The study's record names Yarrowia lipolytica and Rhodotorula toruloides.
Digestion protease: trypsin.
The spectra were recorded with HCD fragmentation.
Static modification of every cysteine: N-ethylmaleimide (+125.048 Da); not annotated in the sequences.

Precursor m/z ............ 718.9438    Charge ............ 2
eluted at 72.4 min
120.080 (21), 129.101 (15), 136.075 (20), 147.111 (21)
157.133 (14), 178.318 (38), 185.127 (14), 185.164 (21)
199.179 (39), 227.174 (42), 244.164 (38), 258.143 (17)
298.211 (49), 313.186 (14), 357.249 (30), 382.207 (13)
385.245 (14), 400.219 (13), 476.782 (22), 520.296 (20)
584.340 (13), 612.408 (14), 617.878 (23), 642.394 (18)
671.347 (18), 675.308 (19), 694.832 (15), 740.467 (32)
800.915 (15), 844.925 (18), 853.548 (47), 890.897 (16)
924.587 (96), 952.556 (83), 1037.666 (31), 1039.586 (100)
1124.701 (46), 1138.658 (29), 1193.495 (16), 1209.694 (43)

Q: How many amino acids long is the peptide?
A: It contains 14 residues.

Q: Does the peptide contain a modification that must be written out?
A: Negative.

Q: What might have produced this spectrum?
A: LAQSLAIQAAILPK, confident, 99%

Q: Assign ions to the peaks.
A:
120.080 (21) n/a, 129.101 (15) y1-18, 136.075 (20) n/a, 147.111 (21) y1
157.133 (14) a2, 178.318 (38) n/a, 185.127 (14) b2, 185.164 (21) n/a
199.179 (39) n/a, 227.174 (42) n/a, 244.164 (38) y2, 258.143 (17) n/a
298.211 (49) int. LAI, 313.186 (14) b3, 357.249 (30) y3, 382.207 (13) b4-18
385.245 (14) int. SLAI, 400.219 (13) b4, 476.782 (22) n/a, 520.296 (20) n/a
584.340 (13) b6, 612.408 (14) y6, 617.878 (23) y12-18(2+), 642.394 (18) n/a
671.347 (18) n/a, 675.308 (19) n/a, 694.832 (15) n/a, 740.467 (32) y7
800.915 (15) n/a, 844.925 (18) n/a, 853.548 (47) y8, 890.897 (16) n/a
924.587 (96) y9, 952.556 (83) n/a, 1037.666 (31) y10, 1039.586 (100) n/a
1124.701 (46) y11, 1138.658 (29) n/a, 1193.495 (16) n/a, 1209.694 (43) n/a

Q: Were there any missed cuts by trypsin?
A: None were missed.